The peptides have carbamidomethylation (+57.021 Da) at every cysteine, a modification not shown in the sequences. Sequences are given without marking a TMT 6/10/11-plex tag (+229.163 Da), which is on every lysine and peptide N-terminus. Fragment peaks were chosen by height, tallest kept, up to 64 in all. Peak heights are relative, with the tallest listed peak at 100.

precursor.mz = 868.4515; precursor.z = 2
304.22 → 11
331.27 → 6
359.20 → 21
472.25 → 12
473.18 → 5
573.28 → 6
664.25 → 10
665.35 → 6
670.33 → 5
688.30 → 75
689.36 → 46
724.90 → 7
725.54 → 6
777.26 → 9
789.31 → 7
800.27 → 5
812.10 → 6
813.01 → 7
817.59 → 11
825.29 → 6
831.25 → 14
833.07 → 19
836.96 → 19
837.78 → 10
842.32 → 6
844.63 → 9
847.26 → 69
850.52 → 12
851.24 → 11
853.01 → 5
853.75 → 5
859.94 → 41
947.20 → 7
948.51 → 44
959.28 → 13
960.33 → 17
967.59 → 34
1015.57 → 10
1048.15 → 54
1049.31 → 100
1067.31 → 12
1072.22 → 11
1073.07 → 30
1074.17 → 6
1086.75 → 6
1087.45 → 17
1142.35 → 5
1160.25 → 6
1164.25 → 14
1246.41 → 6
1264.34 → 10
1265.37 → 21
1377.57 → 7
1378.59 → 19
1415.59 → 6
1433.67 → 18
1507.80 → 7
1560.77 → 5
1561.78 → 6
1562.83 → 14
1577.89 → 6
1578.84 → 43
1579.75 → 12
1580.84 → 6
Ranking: {"ELTDTGLLSGSEER": 0.99}
Modified residues: only the fixed ones
Formula: C69[13C]4H123N18[15N]O29
Intensity explained: 25%
Backbone bonds with an ion: 9 of 13
From protein: Cytoplasmic dynein 1 heavy chain 1 (DYNC1H1, Q14204)
Position in protein: 1305-1318
Species: Homo sapiens
Explained peaks:
ion	m/z
b4	688.30
y10	1048.15
b1	359.20
b7	959.28
b2	472.25
y2	304.22
y6	664.25
y12	1264.34
y7	777.26
y13	1377.57
b5	789.31
b3	573.28
b13	1561.78
y12-H2O	1246.41
y6 isotope	665.35
a1	331.27
b4-H2O	670.33
b2 isotope	473.18

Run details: Material from Homo sapiens was analysed. Sample details: run type: fraction series; material: hiPSC-derived pancreatic endocrine cells and adult pancreatic islets (mixed in TMT pool); extract: basic pH reversed-phase peptide fraction. Cleaved with trypsin. The measurements used Orbitrap Fusion as the mass spectrometer and CID for fragmentation. The fragment scans are low resolution (about ±0.5 m/z).